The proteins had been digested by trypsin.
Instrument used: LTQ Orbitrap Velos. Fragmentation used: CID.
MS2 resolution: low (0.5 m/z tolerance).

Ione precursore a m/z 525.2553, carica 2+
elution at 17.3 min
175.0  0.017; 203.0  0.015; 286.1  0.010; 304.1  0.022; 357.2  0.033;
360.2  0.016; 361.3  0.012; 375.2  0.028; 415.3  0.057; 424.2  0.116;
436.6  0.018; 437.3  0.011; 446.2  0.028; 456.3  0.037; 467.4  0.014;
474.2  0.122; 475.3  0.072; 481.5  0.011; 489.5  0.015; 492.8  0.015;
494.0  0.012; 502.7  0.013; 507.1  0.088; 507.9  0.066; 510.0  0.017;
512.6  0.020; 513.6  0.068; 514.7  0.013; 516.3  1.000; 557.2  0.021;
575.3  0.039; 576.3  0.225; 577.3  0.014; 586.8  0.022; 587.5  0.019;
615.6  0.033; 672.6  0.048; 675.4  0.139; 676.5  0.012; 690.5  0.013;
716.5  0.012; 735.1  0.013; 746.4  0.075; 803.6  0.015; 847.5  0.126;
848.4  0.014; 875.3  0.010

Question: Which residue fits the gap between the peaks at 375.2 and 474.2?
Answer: Observed difference: 99.0. Matching residue: valine (V). Residue mass: 99.1.

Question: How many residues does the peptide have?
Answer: Residues: 10.

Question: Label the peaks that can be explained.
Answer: 475.3 = y4; 576.3 = y5; 675.4 = y6; 746.4 = y7; 847.5 = y8; 424.2 = y8²⁺; 304.1 = b3; 375.2 = b4; 474.2 = b5; 575.3 = b6; 415.3 = y8-H2O²⁺; 357.2 = b4-H2O; 456.3 = b5-H2O; 557.2 = b6-H2O; 446.2 = a5; 516.3 = parent-H2O²⁺; 577.3 = y5 M+1; 676.5 = y6 M+1; 848.4 = y8 M+1

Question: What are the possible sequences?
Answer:
1. AMTAVTDNAR - 99%

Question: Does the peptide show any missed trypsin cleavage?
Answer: No missed sites.

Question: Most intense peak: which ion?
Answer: The peak at m/z 516.3 comes from parent-H2O²⁺, that is, the whole peptide after loss of water.

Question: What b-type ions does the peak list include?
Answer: b3, b4, b5 and b6.